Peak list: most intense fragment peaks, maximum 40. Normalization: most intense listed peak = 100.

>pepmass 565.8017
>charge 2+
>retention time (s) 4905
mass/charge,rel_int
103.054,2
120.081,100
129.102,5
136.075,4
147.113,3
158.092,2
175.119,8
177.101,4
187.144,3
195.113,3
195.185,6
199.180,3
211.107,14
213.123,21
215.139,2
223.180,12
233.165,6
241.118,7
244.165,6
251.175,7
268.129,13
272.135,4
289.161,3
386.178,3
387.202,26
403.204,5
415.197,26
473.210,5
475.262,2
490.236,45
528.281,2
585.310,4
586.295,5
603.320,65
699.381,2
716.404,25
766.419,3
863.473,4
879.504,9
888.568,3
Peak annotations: 120.081 -> immonium F, 158.092 -> y1-NH3+, 175.119 -> y1+, 211.107 -> b2+, 268.129 -> b3+, 272.135 -> y2-NH3+, 289.161 -> y2+, 386.178 -> y3-NH3+, 387.202 -> a4+, 403.204 -> y3+, 415.197 -> b4+, 473.210 -> y4-NH3+, 490.236 -> y4+, 528.281 -> b5+, 585.310 -> y5-H2O+, 586.295 -> y5-NH3+, 603.320 -> y5+, 699.381 -> y6-NH3+, 716.404 -> y6+, 863.473 -> y7+
Possible sequences:
#1 LN[Ammonia-loss]GFILSNNR | 75%
Precursor neutral mass: 1129.589 Da

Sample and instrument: The sample was prepared from Drosophila melanogaster. Digestion: trypsin. Spectra from Q Exactive, fragmentation method HCD.